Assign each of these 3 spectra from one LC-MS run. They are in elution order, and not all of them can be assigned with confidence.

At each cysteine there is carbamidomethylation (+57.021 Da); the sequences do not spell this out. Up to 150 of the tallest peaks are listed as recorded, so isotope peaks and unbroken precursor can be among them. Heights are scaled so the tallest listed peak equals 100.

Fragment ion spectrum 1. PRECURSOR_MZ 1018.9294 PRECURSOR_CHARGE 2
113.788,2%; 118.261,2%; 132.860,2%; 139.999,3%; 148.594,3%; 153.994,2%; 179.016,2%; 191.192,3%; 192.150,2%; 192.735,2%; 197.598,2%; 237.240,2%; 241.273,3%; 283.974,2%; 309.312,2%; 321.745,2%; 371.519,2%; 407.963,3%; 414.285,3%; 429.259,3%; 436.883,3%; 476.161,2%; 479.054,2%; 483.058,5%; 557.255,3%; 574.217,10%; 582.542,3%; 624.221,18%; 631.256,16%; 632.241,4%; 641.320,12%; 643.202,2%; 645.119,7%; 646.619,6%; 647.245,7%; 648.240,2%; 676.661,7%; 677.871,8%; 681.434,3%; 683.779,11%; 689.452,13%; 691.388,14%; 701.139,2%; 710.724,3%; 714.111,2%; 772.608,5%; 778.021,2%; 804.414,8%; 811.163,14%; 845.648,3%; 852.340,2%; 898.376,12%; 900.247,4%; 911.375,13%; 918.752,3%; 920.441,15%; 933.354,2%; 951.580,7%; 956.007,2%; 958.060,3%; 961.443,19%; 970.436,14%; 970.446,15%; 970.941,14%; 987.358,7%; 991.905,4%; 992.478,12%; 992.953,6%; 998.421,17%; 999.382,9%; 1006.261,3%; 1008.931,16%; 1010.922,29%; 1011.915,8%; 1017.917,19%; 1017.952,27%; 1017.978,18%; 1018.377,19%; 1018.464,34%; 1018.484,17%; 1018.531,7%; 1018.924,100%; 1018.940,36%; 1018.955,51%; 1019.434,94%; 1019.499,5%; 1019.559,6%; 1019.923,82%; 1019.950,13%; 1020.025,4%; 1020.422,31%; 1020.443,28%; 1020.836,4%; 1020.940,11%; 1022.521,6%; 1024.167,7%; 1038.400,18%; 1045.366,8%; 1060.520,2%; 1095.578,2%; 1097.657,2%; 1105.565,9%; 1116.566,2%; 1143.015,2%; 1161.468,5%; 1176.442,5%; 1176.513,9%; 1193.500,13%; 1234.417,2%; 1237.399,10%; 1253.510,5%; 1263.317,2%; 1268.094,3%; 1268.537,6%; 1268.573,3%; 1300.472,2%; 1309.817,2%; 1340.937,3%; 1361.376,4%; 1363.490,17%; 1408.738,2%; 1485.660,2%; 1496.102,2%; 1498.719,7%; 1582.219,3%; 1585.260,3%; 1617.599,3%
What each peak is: 1018.924 precursor^2; 1019.434 precursor^2 13C; 992.478 y9; 1105.565 y10; 1045.366 b10; 804.414 y7
Top hit: S[Phospho]STEGSESSIMGNSIDTVR (confidence 40%) or SSTEGSES[Phospho]SIMGNSIDTVR (confidence 5%)
Same sequence; the site is what is uncertain.

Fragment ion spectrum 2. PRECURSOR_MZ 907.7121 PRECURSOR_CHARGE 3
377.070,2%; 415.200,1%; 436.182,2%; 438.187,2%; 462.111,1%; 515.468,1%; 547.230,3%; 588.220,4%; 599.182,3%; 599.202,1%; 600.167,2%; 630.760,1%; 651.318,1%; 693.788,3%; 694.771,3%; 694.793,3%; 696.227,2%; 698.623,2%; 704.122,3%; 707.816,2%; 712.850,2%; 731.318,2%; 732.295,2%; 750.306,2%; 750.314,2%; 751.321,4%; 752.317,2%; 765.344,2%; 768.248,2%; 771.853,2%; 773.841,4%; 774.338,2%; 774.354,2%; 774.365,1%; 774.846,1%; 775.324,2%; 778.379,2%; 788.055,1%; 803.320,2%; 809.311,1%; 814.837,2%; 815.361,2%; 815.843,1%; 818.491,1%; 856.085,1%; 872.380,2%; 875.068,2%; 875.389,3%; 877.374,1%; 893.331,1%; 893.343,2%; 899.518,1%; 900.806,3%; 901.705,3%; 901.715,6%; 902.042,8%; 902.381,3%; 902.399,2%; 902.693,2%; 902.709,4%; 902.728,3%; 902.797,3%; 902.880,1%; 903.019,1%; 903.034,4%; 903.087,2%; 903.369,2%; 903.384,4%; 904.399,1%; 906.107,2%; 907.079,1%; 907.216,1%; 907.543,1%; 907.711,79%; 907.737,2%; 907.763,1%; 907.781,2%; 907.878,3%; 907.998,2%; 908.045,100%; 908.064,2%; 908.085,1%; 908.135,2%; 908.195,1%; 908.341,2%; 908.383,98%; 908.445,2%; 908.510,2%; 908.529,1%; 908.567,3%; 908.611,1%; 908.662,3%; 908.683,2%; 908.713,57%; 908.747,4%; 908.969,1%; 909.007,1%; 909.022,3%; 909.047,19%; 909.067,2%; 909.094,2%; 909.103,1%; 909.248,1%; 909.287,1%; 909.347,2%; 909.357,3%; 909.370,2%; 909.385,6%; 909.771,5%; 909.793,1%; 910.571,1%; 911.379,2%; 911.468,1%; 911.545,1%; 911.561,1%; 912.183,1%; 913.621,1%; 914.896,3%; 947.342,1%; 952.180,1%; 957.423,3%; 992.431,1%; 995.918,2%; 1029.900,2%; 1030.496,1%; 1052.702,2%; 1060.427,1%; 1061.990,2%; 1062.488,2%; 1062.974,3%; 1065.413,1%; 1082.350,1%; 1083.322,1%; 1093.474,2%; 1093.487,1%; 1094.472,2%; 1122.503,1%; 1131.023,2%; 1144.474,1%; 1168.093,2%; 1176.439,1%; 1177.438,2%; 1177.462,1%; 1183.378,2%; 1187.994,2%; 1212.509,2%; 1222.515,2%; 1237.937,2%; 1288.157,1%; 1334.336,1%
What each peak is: 907.711 precursor^3; 902.042 precursor-H2O^3 13C; 773.841 y12^2; 902.709 precursor-H2O^3 13C3; 588.220 b9^2; 914.896 b15^2; 547.230 y8^2; 599.182 b4; 902.381 precursor-H2O^3 13C2; 901.705 precursor-H2O^3; 893.343 y6; 1094.472 y8 13C; 875.068 precursor-H3PO4^3; 765.344 y12-NH3^2; 774.338 y12^2 13C; 696.227 b5; 750.314 b12^2; 1061.990 y17^2; 1222.515 y9; 1093.474 y8; 436.182 y3; 1062.488 y17^2 13C; 814.837 b13^2; 774.846 y12^2 13C2; 992.431 y7; 462.111 b3; 1060.427 b8; 809.311 b6
Top hit: MY[Phospho]SHPLHNDPNLETVY[Phospho]TLCEK (confidence 99%)
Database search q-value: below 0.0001 | Taxon: Homo sapiens

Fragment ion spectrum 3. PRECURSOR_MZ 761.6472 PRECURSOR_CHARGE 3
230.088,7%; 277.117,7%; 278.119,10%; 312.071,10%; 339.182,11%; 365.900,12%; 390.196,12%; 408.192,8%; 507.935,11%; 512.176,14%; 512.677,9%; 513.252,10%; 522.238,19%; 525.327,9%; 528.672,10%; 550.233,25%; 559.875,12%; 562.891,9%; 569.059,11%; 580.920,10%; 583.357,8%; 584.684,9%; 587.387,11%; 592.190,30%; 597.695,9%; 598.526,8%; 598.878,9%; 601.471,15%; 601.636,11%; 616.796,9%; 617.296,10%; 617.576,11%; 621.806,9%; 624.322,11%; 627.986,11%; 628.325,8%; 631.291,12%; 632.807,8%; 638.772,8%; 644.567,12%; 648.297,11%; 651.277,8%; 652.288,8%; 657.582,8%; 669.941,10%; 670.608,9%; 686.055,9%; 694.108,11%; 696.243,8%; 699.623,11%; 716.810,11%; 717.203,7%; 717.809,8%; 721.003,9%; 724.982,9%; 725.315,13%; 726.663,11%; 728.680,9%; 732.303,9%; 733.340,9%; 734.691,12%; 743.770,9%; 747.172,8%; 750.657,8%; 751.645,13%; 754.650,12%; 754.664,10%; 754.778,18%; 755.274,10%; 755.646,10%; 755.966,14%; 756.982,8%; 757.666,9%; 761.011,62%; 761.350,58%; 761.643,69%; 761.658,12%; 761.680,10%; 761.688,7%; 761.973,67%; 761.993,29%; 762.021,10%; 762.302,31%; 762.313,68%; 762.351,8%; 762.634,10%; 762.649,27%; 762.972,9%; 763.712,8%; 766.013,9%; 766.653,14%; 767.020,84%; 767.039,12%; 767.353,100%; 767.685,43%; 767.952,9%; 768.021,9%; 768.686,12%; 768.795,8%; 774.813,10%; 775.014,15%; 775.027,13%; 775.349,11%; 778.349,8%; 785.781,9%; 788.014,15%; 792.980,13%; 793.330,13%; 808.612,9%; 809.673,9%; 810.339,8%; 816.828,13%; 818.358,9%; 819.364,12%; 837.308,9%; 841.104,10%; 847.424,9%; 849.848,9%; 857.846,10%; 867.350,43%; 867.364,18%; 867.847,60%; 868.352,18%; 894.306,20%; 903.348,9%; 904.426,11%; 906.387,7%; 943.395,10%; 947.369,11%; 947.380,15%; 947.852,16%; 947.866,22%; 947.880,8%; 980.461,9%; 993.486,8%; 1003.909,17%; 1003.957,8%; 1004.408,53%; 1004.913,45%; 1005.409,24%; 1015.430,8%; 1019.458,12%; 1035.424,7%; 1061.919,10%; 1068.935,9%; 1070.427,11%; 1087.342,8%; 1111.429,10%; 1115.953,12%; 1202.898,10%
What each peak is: 761.643 precursor^3; 867.847 y14^2 13C; 867.350 y14^2; 592.190 y9^2; 550.233 b4; 947.866 y15^2 13C; 894.306 y7; 522.238 a4; 754.778 y12^2; 868.352 y14^2 13C2; 1003.909 y16^2; 512.176 y8^2; 755.966 precursor-NH3^3; 816.828 b12^2; 390.196 b3; 947.369 y15^2; 755.274 y12^2 13C; 512.677 y8^2 13C; 408.192 y3; 651.277 y6; 277.117 b2
Top hit: FELCPKPDLCEY[Phospho]GDACTK (confidence 90%)
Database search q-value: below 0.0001 | Taxon: Homo sapiens

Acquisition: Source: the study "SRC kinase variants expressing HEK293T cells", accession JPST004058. Source organism: Homo sapiens. Experimental condition: strain: HEK293T; material: cell lysate; extract: TiO2 phosphopeptide enrichment. Digestion was done with trypsin.